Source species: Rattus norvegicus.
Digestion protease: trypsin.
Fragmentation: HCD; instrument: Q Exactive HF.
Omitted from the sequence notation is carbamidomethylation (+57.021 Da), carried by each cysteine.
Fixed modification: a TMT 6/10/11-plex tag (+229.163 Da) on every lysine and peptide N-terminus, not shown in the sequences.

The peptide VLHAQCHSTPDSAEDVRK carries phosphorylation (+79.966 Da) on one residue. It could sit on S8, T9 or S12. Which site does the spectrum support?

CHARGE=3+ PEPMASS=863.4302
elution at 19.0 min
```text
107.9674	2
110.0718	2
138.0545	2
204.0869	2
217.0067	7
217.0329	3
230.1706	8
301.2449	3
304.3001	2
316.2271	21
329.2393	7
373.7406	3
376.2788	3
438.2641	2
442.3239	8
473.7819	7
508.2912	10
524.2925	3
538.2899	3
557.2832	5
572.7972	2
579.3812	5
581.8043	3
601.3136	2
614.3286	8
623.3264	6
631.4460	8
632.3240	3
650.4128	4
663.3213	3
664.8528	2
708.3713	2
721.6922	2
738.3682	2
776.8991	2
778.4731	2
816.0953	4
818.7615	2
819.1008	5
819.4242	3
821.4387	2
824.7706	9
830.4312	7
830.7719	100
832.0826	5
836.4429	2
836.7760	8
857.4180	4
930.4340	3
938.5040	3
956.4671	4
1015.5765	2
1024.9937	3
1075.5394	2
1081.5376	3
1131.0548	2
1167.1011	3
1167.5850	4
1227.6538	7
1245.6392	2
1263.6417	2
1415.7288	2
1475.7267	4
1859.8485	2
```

The answer is S12, corresponding to VLHAQCHSTPDS[+79.9663]AEDVRK. The observation of y7^2+ at 557.2832, b9^2+ at 632.3240 and b11 at 1475.7267 is consistent with S12 and inconsistent with T9. Judged by y7^2+ at 557.2832, b9^2+ at 632.3240 and b11 at 1475.7267, the fit is to S12 and not to S8.

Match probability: 95%
Identified fragments:
110.0718 Imm-H
230.1706 tag ion
301.2449 a1
316.2271 y3^2+
329.2393 b1
373.7406 y4^2+
376.2788 y1
438.2641 y5^2+
442.3239 b2
473.7819 y6^2+
508.2912 y7-H3PO4^2+
538.2899 b7^2+
557.2832 y7^2+
572.7972 b8-H2O^2+
579.3812 b3
581.8043 b8^2+
614.3286 y9-H3PO4^2+
623.3264 b9-H2O^2+
631.4460 y3
632.3240 b9^2+
650.4128 b4
663.3213 y9^2+
664.8528 y10-H3PO4^2+
708.3713 y11-H3PO4^2+
738.3682 b11^2+
776.8991 y12-H3PO4^2+
778.4731 b5
830.7719 prec-H3PO4^3+
857.4180 prec-H2O^3+
930.4340 b15-H3PO4^2+
938.5040 b6
956.4671 y15-H3PO4^2+
1015.5765 y7-H3PO4
1024.9937 y16-H3PO4^2+
1081.5376 y17-H3PO4^2+
1227.6538 y9-H3PO4
1245.6392 b9-H2O
1263.6417 b9
1415.7288 y11-H3PO4
1475.7267 b11
1859.8485 b15-H3PO4